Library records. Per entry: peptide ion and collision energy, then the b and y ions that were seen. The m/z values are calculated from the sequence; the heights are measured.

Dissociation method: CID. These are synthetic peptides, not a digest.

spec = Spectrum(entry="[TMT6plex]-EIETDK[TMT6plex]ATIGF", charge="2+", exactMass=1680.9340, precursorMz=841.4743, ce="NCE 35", peaks=[(359.213, 0.22, "b1"), (472.297, 0.13, "b2"), (541.308, 0.02, "y8(2+)"), (587.840, 0.24, "b6(2+)"), (601.339, 0.24, "b3"), (605.829, 0.02, "y9(2+)"), (623.358, 0.42, "b7(2+)"), (662.372, 0.02, "y10(2+)"), (673.882, 0.87, "b8(2+)"), (702.387, 0.09, "b4"), (730.424, 0.84, "b9(2+)"), (758.935, 0.88, "b10(2+)"), (817.414, 1.00, "b5"), (865.534, 0.69, "y6"), (980.561, 0.08, "y7"), (1081.609, 0.17, "y8"), (1174.672, 0.04, "b6"), (1210.652, 0.14, "y9"), (1245.709, 0.04, "b7"), (1323.736, 0.15, "y10"), (1346.757, 0.01, "b8")])

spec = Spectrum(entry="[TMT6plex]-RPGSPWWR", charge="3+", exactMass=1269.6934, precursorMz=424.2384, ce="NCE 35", peaks=[(175.119, 0.43, "y1"), (193.639, 0.12, "b1(2+)"), (242.166, 0.04, "b2(2+)"), (270.676, 0.10, "b3(2+)"), (274.142, 0.01, "y3(2+)"), (314.192, 0.33, "b4(2+)"), (322.669, 0.74, "y4(2+)"), (361.198, 0.28, "y2"), (362.719, 0.14, "b5(2+)"), (366.185, 0.05, "y5(2+)"), (386.271, 0.19, "b1"), (394.696, 0.05, "y6(2+)"), (443.222, 0.08, "y7(2+)"), (455.758, 1.00, "b6(2+)"), (483.324, 0.02, "b2"), (540.346, 0.05, "b3"), (547.278, 0.37, "y3"), (548.798, 0.81, "b7(2+)"), (627.378, 0.08, "b4"), (644.330, 0.67, "y4"), (731.362, 0.05, "y5"), (788.384, 0.03, "y6"), (885.437, 0.10, "y7"), (910.510, 0.12, "b6")])

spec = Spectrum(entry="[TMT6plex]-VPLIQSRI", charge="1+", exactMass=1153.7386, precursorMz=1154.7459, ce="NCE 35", peaks=[(329.239, 0.08, "b1"), (426.291, 0.04, "b2"), (503.294, 0.04, "y4"), (539.375, 0.39, "b3"), (616.378, 0.09, "y5"), (652.460, 0.49, "b4"), (780.518, 0.54, "b5"), (826.515, 0.46, "y7"), (867.550, 0.34, "b6"), (1023.651, 1.00, "b7")])

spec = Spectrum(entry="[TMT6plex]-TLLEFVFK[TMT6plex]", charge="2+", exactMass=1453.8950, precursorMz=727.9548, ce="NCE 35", peaks=[(331.218, 0.40, "b1"), (376.276, 0.40, "y1"), (444.302, 0.62, "b2"), (449.765, 0.01, "y5(2+)"), (506.307, 0.08, "y6(2+)"), (523.344, 0.94, "y2"), (557.386, 0.62, "b3"), (562.849, 0.13, "y7(2+)"), (622.413, 0.47, "y3"), (686.429, 1.00, "b4"), (769.481, 0.67, "y4"), (833.497, 0.40, "b5"), (898.524, 0.52, "y5"), (932.565, 0.38, "b6"), (1011.608, 0.27, "y6"), (1079.634, 0.10, "b7"), (1124.692, 0.10, "y7")])

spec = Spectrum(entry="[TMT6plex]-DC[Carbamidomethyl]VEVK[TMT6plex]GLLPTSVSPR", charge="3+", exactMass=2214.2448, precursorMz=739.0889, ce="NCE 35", peaks=[(272.172, 0.03, "y2"), (273.156, 0.02, "y5(2+)"), (345.197, 0.12, "b1"), (359.204, 0.03, "y3"), (458.272, 0.02, "y4"), (505.228, 0.09, "b2"), (513.801, 0.01, "y10(2+)"), (545.304, 0.05, "y5"), (595.336, 0.22, "b6(2+)"), (604.296, 0.11, "b3"), (623.847, 0.44, "b7(2+)"), (646.352, 0.04, "y6"), (680.389, 1.00, "b8(2+)"), (692.430, 0.14, "y11(2+)"), (741.964, 0.02, "y12(2+)"), (743.405, 0.31, "y7"), (785.457, 0.02, "b10(2+)"), (806.485, 0.09, "y13(2+)"), (832.407, 0.10, "b5"), (835.981, 0.04, "b11(2+)"), (856.489, 0.34, "y8"), (879.497, 0.09, "b12(2+)"), (929.031, 0.09, "b13(2+)"), (936.035, 0.20, "y15(2+)"), (969.573, 0.06, "y9"), (972.547, 0.11, "b14(2+)"), (1021.074, 0.15, "b15(2+)"), (1026.594, 0.21, "y10"), (1246.687, 0.02, "b7"), (1359.771, 0.02, "b8"), (1383.852, 0.02, "y11"), (1472.855, 0.04, "b9")])

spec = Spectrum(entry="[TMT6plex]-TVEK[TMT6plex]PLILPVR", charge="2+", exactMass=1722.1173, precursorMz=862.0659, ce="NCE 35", peaks=[(331.218, 0.13, "b1"), (371.240, 0.18, "y3"), (430.286, 0.20, "b2"), (484.324, 0.26, "y4"), (507.323, 0.01, "b5(2+)"), (559.329, 0.39, "b3"), (563.865, 0.17, "b6(2+)"), (582.905, 0.90, "y8(2+)"), (597.408, 0.09, "y5"), (620.407, 0.55, "b7(2+)"), (647.426, 0.08, "y9(2+)"), (676.950, 1.00, "b8(2+)"), (696.961, 0.28, "y10(2+)"), (710.492, 0.03, "y6"), (725.476, 0.04, "b9(2+)"), (775.010, 0.23, "b10(2+)"), (807.545, 0.76, "y7"), (916.587, 0.50, "b4"), (1013.640, 0.02, "b5"), (1126.724, 0.15, "b6"), (1164.803, 0.52, "y8"), (1239.808, 0.38, "b7"), (1293.846, 0.30, "y9"), (1352.892, 0.52, "b8"), (1392.914, 0.35, "y10"), (1449.944, 0.03, "b9"), (1549.013, 0.32, "b10")])

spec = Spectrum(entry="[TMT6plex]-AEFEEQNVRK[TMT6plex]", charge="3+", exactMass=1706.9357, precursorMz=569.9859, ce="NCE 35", peaks=[(188.642, 0.03, "y1(2+)"), (266.692, 0.01, "y2(2+)"), (301.207, 0.08, "b1"), (316.226, 0.05, "y3(2+)"), (373.248, 0.04, "y4(2+)"), (376.276, 0.37, "y1"), (430.250, 0.29, "b2"), (437.277, 0.88, "y5(2+)"), (501.798, 1.00, "y6(2+)"), (532.377, 0.04, "y2"), (577.318, 0.20, "b3"), (631.445, 0.04, "y3"), (639.854, 0.44, "y8(2+)"), (666.841, 0.21, "b9(2+)"), (704.375, 0.26, "y9(2+)"), (706.361, 0.66, "b4"), (745.488, 0.05, "y4"), (835.404, 0.48, "b5"), (873.547, 0.01, "y5"), (963.462, 0.08, "b6"), (1002.589, 0.02, "y6"), (1077.505, 0.06, "b7"), (1176.573, 0.03, "b8")])

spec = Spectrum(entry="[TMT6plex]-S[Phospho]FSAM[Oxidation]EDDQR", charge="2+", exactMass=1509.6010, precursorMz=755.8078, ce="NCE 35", peaks=[(303.178, 1.00, "y2"), (331.641, 0.02, "y5(2+)"), (397.169, 0.22, "b1"), (418.204, 0.23, "y3"), (440.677, 0.07, "y7(2+)"), (484.193, 0.06, "y8(2+)"), (533.231, 0.19, "y4"), (544.237, 0.15, "b2"), (557.727, 0.02, "y9(2+)"), (631.269, 0.08, "b3"), (662.274, 0.28, "y5"), (702.306, 0.30, "b4"), (809.309, 0.12, "y6"), (849.342, 0.13, "b5"), (880.346, 0.17, "y7"), (967.379, 0.09, "y8"), (978.384, 0.08, "b6"), (1093.411, 0.31, "b7"), (1114.447, 0.21, "y9"), (1208.438, 0.59, "b8"), (1336.497, 0.08, "b9")])